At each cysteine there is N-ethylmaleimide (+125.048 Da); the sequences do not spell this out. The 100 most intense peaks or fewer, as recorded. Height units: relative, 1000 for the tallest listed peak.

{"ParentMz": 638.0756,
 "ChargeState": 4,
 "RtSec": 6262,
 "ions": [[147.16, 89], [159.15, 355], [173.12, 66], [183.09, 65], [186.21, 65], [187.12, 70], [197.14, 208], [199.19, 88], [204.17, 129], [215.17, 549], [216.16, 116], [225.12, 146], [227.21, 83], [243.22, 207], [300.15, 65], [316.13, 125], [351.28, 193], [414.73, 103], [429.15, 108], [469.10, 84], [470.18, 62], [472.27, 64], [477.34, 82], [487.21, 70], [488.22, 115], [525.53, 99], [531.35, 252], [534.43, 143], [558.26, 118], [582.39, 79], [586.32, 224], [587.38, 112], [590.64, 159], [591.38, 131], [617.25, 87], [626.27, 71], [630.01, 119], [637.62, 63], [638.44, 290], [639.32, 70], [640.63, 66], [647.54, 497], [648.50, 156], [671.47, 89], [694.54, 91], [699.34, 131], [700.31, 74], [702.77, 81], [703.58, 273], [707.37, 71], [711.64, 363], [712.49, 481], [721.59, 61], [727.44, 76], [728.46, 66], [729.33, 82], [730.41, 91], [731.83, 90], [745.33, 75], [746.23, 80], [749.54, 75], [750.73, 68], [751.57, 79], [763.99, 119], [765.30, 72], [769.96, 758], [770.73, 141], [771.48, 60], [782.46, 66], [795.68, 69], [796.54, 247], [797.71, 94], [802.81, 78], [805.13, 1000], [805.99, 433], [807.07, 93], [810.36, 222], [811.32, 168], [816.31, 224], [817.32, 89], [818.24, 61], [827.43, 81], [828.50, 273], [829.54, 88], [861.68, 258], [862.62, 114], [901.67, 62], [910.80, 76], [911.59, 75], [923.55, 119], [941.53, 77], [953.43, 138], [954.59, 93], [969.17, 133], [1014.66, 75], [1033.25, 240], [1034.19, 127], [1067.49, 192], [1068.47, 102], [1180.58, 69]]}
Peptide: (ac)-TVGGKEDVIWELLNHAQEHFGK (confidence 75%)
Measured neutral mass: 2548.273 Da
Fragment annotation:
- 147.16: y1
- 159.15: imm W
- 186.21: y2-H2O
- 204.17: y2
- 215.17: a2
- 243.22: b2
- 300.15: b3
- 351.28: y3
- 414.73: b8++
- 477.34: y8++
- 488.22: y4
- 534.43: y9++
- 617.25: y5
- 647.54: y11++
- 711.64: y12++
- 727.44: y6-H2O
- 729.33: b7
- 745.33: y6
- 769.96: y20+++
- 805.13: y13++
- 828.50: b8
- 829.54: b8 isotope
- 861.68: y14++
- 923.55: b9-H2O
- 941.53: b9
- 953.43: y8
- 954.59: y8 isotope
- 1033.25: y17++
- 1067.49: y9
- 1068.47: y9 isotope
- 1180.58: y10

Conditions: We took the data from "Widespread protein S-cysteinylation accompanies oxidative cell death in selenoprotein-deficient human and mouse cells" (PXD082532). The study covers Homo sapiens and Mus musculus. Conditions of this sample: extract: in-gel tryptic digest. Proteins were subjected to digestion with trypsin. Run on Orbitrap Fusion Lumos, fragmented with HCD. Fragment tolerance: 0.5 m/z.